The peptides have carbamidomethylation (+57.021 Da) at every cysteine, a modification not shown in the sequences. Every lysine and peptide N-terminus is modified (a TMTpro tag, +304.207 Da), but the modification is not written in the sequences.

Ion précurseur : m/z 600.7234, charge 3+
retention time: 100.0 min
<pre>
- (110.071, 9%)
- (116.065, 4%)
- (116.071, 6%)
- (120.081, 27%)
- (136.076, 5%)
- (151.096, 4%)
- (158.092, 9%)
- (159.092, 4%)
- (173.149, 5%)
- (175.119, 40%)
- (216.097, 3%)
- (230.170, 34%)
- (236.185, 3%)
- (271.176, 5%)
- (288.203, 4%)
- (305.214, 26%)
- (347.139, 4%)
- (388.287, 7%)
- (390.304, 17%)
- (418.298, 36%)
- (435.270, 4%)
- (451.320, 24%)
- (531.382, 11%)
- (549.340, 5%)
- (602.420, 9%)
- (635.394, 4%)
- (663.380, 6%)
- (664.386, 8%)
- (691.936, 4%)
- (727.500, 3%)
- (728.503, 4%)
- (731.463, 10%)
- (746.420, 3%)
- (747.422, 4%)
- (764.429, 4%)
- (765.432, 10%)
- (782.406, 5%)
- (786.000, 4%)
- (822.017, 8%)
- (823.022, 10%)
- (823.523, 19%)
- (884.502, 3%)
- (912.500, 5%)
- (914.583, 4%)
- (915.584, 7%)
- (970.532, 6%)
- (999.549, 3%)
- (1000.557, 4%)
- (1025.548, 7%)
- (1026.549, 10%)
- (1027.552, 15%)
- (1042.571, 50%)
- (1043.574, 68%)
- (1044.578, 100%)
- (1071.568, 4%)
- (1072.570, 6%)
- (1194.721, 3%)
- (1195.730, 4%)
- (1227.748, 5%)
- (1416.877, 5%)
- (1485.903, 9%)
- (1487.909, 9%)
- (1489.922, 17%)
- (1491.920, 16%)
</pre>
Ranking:
#1 ILAEKWK | 98%
Monoisotopic mass: 1799.1491 Da
Explained intensity: 19%
Backbone bonds with an ion: 5 of 6
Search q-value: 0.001
Source protein: SH2 domain-containing protein 4B (SH2D4B, Q5SQS7)
Position in protein: 137-143
Species: Homo sapiens
Neutral mass: 1799.148 Da
Residues whose order the peaks leave open: K5-W6
Ions assigned:
<pre>
- (110.071, 9%) unassigned
- (116.065, 4%) unassigned
- (116.071, 6%) unassigned
- (120.081, 27%) unassigned
- (136.076, 5%) unassigned
- (151.096, 4%) unassigned
- (158.092, 9%) unassigned
- (159.092, 4%) immonium W
- (173.149, 5%) unassigned
- (175.119, 40%) unassigned
- (216.097, 3%) unassigned
- (230.170, 34%) unassigned
- (236.185, 3%) unassigned
- (271.176, 5%) unassigned
- (288.203, 4%) unassigned
- (305.214, 26%) cleaved tag
- (347.139, 4%) unassigned
- (388.287, 7%) unassigned
- (390.304, 17%) a1
- (418.298, 36%) b1
- (435.270, 4%) unassigned
- (451.320, 24%) y1
- (531.382, 11%) b2
- (549.340, 5%) unassigned
- (602.420, 9%) b3
- (635.394, 4%) y5++
- (663.380, 6%) unassigned
- (664.386, 8%) unassigned
- (691.936, 4%) y6++
- (727.500, 3%) unassigned
- (728.503, 4%) unassigned
- (731.463, 10%) b4
- (746.420, 3%) unassigned
- (747.422, 4%) unassigned
- (764.429, 4%) unassigned
- (765.432, 10%) unassigned
- (782.406, 5%) unassigned
- (786.000, 4%) unassigned
- (822.017, 8%) unassigned
- (823.022, 10%) unassigned
- (823.523, 19%) unassigned
- (884.502, 3%) unassigned
- (912.500, 5%) unassigned
- (914.583, 4%) unassigned
- (915.584, 7%) unassigned
- (970.532, 6%) unassigned
- (999.549, 3%) unassigned
- (1000.557, 4%) unassigned
- (1025.548, 7%) unassigned
- (1026.549, 10%) unassigned
- (1027.552, 15%) unassigned
- (1042.571, 50%) unassigned
- (1043.574, 68%) unassigned
- (1044.578, 100%) unassigned
- (1071.568, 4%) unassigned
- (1072.570, 6%) unassigned
- (1194.721, 3%) unassigned
- (1195.730, 4%) unassigned
- (1227.748, 5%) unassigned
- (1416.877, 5%) unassigned
- (1485.903, 9%) unassigned
- (1487.909, 9%) unassigned
- (1489.922, 17%) unassigned
- (1491.920, 16%) unassigned
</pre>

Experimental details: Organism of origin: Homo sapiens. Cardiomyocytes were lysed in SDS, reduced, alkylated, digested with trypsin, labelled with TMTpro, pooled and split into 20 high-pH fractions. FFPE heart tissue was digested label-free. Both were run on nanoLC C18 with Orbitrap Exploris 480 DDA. The proteins underwent trypsin digestion. The spectra come from Orbitrap Exploris 480, and fragmentation was by HCD.